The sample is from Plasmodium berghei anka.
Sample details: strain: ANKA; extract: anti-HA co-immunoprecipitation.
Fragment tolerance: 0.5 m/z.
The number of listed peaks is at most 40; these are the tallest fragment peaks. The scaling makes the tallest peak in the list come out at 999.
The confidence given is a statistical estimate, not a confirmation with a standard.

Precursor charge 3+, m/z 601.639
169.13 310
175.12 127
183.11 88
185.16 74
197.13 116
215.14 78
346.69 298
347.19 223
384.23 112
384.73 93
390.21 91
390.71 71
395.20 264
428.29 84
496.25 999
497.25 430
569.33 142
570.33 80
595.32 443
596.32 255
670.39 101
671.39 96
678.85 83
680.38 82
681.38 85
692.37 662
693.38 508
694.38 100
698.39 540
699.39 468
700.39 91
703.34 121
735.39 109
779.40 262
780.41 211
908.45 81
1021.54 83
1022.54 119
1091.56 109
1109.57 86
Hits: no confident match